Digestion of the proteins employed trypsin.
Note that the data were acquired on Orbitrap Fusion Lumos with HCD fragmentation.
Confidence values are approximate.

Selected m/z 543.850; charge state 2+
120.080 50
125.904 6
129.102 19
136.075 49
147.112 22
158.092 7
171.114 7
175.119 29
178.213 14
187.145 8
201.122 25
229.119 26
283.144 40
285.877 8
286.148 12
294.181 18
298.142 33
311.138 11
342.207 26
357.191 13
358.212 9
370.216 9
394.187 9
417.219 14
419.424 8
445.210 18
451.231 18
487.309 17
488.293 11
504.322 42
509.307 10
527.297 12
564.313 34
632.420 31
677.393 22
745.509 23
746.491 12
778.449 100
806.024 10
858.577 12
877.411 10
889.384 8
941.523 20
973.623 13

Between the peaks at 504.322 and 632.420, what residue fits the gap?
Measured gap 128.098 versus residue mass 128.095: a match to lysine (K).

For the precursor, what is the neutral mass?
The value is 1085.685 Da, the product of (m/z − 1.00728) and 2.

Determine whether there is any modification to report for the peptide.
Nope.

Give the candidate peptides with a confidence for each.
LDLLKPIFK
How sure: 0.99

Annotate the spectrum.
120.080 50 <immonium F>
125.904 6 <unassigned>
129.102 19 <y1-H2O>
136.075 49 <unassigned>
147.112 22 <y1>
158.092 7 <unassigned>
171.114 7 <unassigned>
175.119 29 <unassigned>
178.213 14 <unassigned>
187.145 8 <unassigned>
201.122 25 <a2>
229.119 26 <b2>
283.144 40 <unassigned>
285.877 8 <unassigned>
286.148 12 <unassigned>
294.181 18 <y2>
298.142 33 <unassigned>
311.138 11 <unassigned>
342.207 26 <b3>
357.191 13 <unassigned>
358.212 9 <internal PIF>
370.216 9 <unassigned>
394.187 9 <unassigned>
417.219 14 <unassigned>
419.424 8 <unassigned>
445.210 18 <unassigned>
451.231 18 <unassigned>
487.309 17 <y8 2+>
488.293 11 <unassigned>
504.322 42 <y4>
509.307 10 <unassigned>
527.297 12 <unassigned>
564.313 34 <unassigned>
632.420 31 <y5>
677.393 22 <unassigned>
745.509 23 <y6>
746.491 12 <unassigned>
778.449 100 <unassigned>
806.024 10 <unassigned>
858.577 12 <y7>
877.411 10 <unassigned>
889.384 8 <unassigned>
941.523 20 <unassigned>
973.623 13 <y8>

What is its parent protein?
Uncharacterized protein (I4F81_006331, A0ACC3C0V2, Pyropia yezoensis), residues 356 to 364; the same sequence is also encoded elsewhere (other genes: 1).